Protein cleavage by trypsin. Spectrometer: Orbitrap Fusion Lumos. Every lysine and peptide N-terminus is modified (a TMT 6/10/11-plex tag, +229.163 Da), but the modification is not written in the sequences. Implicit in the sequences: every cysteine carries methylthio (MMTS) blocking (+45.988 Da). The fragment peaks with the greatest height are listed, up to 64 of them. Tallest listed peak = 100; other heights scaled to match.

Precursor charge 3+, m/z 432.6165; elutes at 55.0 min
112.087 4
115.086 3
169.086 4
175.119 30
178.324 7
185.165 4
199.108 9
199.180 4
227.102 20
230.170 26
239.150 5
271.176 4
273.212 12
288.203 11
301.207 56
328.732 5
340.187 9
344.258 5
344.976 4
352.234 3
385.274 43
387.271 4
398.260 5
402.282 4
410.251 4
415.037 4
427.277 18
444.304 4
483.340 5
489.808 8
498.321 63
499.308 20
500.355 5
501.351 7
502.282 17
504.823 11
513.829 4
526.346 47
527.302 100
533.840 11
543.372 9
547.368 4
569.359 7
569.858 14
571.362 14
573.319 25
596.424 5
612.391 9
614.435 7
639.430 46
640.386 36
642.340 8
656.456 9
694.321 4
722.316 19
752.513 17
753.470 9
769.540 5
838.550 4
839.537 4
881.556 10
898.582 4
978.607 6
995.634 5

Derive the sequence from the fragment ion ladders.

The precursor ion at m/z 432.6165 carries charge 3+, so its neutral mass is 1294.828 Da.

y-ion ladder, read starting at the C-terminus, from H2O plus a proton (19.018):
y1 175.119: +156.101 = R
y2 288.203: +113.084 = L/I
y3 444.304: +156.101 = R
y4 543.372: +99.068 = V
y5 656.456: +113.084 = L/I
y6 769.540: +113.084 = L/I
y7 898.582: +129.042 = E
y8 995.634: +97.052 = P
From the end of the y ladder to the whole peptide (MH+): 300.20 = A with the terminal +229.16

b ladder from the N-terminus, baseline proton = 1.007:
b1 301.207: +300.200 = A with the terminal +229.16
b2 398.260: +97.053 = P
b3 527.302: +129.042 = E
b4 640.386: +113.084 = L/I
b5 753.470: +113.084 = L/I

The spectrum matches APEILVRLR, whose calculated mass is 1294.829 Da. Telling L from I takes more than these masses.

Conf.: very high, 99%
Marked peaks: 527.302 b3, 498.321 y8(2+), 301.207 b1, 526.346 y4-NH3, 639.430 y5-NH3, 385.274 y6(2+), 640.386 b4, 175.119 y1, 230.170 whole tag, 499.308 a3, 227.102 internal-PE, 427.277 y3-NH3, 752.513 y6-NH3, 273.212 a1, 504.823 b7(2+), 288.203 y2, 881.556 y7-NH3, 753.470 b5, 656.456 y5, 340.187 internal-PEI, 612.391 a4, 543.372 y4, 199.108 internal-PE-CO, 489.808 y8-NH3(2+), 978.607 y8-NH3, 769.540 y6, 995.634 y8, 328.732 y5(2+), 398.260 b2, 271.176 y2-NH3, 898.582 y7, 112.087 Imm-R-NH3, 444.304 y3